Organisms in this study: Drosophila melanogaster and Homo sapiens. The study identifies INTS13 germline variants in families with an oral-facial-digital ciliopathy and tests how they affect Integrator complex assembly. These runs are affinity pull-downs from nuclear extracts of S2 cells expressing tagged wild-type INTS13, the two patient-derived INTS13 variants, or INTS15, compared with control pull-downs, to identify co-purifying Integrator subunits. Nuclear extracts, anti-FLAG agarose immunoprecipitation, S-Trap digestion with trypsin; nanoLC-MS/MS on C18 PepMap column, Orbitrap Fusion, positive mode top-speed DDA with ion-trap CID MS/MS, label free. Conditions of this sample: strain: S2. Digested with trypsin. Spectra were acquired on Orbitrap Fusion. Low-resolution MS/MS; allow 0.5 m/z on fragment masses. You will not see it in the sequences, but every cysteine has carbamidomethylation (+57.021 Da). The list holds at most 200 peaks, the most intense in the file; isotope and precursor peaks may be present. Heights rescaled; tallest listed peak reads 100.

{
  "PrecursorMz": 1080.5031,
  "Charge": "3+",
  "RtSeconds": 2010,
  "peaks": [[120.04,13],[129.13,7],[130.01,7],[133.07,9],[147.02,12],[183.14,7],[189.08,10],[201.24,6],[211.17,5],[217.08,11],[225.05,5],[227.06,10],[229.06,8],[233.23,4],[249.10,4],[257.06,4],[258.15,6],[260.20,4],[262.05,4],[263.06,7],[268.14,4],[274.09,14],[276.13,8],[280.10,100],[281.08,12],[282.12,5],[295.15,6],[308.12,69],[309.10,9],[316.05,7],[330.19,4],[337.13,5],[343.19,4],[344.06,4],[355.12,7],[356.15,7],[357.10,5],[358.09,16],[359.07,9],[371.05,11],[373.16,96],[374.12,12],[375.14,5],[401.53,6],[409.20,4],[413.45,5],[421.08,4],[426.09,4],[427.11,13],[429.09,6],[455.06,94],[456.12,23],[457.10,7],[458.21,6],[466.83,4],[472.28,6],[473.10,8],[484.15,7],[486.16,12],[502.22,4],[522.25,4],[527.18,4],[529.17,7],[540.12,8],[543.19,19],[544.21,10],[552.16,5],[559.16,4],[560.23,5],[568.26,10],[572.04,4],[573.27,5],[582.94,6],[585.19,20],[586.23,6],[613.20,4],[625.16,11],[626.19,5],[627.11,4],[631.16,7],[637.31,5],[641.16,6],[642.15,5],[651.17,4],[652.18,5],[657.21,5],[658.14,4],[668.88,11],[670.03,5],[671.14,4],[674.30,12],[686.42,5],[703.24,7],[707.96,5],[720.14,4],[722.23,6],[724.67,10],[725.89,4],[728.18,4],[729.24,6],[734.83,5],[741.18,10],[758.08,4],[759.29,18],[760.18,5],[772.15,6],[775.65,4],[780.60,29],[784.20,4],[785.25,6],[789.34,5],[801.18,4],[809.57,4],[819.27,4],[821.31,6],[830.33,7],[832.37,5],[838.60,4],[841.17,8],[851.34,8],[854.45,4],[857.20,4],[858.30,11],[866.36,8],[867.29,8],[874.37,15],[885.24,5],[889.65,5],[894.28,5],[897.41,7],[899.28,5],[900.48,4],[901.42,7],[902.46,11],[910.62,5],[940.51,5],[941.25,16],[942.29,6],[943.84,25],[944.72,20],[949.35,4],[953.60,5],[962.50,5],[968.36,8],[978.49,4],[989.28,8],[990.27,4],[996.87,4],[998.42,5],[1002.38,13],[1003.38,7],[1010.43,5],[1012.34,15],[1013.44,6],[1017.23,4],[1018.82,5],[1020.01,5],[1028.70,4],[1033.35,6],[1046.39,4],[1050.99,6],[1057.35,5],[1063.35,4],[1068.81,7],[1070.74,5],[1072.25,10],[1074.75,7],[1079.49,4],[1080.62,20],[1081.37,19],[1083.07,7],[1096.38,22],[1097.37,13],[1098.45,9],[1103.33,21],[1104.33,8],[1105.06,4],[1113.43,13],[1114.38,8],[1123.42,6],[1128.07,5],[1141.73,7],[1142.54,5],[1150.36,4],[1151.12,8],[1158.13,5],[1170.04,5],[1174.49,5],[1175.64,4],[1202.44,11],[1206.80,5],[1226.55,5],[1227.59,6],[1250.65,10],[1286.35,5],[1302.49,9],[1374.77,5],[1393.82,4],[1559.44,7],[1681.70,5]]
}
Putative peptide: CFFLTASLRPCLVDPMEVNDDTDGLPEK
Posterior probability: 99%
PTMs: only the fixed ones
Formula: C140H219N35O47S3
Calculated mass: 3238.4985 Da
Precursor error: -3.4 ppm
Share of listed intensity explained: 40%
Bond coverage: 17 of 27
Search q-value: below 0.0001
Protein's organism: Drosophila melanogaster
Measured neutral mass: 3238.487 Da
Assigned peaks: 280.10 a2, 373.16 y3, 455.06 b3, 308.12 b2, 780.60 y14^2, 943.84 y17^2, 456.12 b3 iso1, 1096.38 b9, 1103.33 y10, 543.19 y5, 759.29 y7, 874.37 y8, 1097.37 b9 iso1, 427.11 a3, 120.04 F immonium, 486.16 y4, 147.02 y1, 374.12 y3 iso1, 1202.44 y11, 568.26 b4, 1072.25 y19^2, 741.18 y7-H2O, 1250.65 y22^2, 989.28 y9, 841.17 b14^2, 276.13 y2, 1104.33 y10 iso1, 355.12 y3-H2O, 722.23 b6-H2O, 760.18 y7 iso1, 651.17 b5-H2O, 990.27 y9 iso1